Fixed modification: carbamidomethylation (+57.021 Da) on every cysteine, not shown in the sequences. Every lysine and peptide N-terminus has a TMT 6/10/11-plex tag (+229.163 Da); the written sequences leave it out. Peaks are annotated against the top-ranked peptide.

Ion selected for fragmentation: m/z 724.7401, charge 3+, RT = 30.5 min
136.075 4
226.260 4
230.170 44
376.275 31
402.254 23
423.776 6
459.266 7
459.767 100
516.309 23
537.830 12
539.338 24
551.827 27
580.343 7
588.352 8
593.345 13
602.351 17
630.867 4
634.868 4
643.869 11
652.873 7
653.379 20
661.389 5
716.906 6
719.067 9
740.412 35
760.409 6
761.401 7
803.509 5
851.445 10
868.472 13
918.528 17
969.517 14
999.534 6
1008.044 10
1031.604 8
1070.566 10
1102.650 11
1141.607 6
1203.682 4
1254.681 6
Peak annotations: 376.275 y1 | 539.338 y2 | 653.379 y3 | 740.412 y4 | 868.472 y5 | 969.517 y6 | 1070.566 y7 | 1141.607 y8 | 1254.681 y9 | 402.254 b3^2+ | 918.528 b4 | 459.767 b4^2+ | 1031.604 b5 | 516.309 b5^2+ | 1102.650 b6 | 551.827 b6^2+ | 602.351 b7^2+ | 652.873 b8^2+ | 716.906 b9^2+ | 851.445 y5-17 | 593.345 b7-18^2+ | 643.869 b8-18^2+ | 719.067 parent-17^3+ | 136.075 imm. Y | 230.170 whole tag
Sequences that fit:
1) TKDDLATTQSNYK [secure, 99%]
Modifications: only the fixed ones
Chemical formula: C86[13C]12H161N20[15N]3O31
Theoretical neutral mass: 2171.2042 Da
Intensity explained: 84%
Backbone bonds with an ion: 10 of 12
From protein: Centromere-associated protein E (CENPE, Q02224)
Location: 801-813
Species: Homo sapiens
Measured neutral mass: 2171.198 Da

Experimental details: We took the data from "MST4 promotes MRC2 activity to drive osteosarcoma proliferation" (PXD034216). Sample: Homo sapiens. Conditions of this sample: strain: SaOS-2; material: osteosarcoma cells; tmt mix: MST4 overexpression and empty vector control, three replicates each. For digestion, trypsin was used. Instrument: Orbitrap Fusion, HCD.